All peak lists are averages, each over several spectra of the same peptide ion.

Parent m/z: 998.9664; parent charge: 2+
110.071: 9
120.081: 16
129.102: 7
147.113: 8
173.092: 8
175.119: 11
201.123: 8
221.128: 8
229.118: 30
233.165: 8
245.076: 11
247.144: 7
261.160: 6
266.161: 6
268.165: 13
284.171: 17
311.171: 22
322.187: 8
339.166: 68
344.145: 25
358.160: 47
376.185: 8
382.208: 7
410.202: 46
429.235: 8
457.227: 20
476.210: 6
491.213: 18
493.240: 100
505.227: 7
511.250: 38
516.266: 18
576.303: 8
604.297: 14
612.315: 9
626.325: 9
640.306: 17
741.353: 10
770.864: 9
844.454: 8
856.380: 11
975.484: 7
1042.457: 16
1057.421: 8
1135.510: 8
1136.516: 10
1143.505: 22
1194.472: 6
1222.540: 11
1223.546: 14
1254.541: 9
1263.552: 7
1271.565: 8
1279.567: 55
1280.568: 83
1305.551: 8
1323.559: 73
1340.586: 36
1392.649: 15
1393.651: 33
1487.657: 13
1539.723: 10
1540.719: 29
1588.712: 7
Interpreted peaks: 175.12 = y1 +R | 322.19 = y2 +F | 516.27 = y4 +GH | 844.45 = y7 +TNI | 975.48 = y8 +M | 1136.52 = y9 +C[+58.0055] | 1223.55 = y10 +S | 1280.57 = y11 +G | 1393.65 = y12 +I | 1540.72 = y13 +F | 770.86 = y13++ | 229.12 = b2 +ID | 358.16 = b3 +E | 457.23 = b4 +V | 604.30 = b5 +F | 1254.54 = b11 | 612.32 = y5-NH3 | 1263.55 = y11-NH3 | 1135.51 = b10-H2O | 201.12 = a2 | 429.24 = a4 | 576.30 = a5 | 344.15 = internal-DEV | 376.19 = internal-EVF | 491.21 = internal-DEVF | 110.07 = Imm-H | 120.08 = Imm-F
Putative IDs:
* IDEVFIGSC[+58.0055]MTNIGHFR [firm, 99%]
Formula: C87H133N23O27S2
Calculated monoisotopic mass: 1995.9183 Da
Bonds covered: 13 of 16
Species: Escherichia coli

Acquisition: Derived from Escherichia coli. The peptide ions were fragmented by HCD.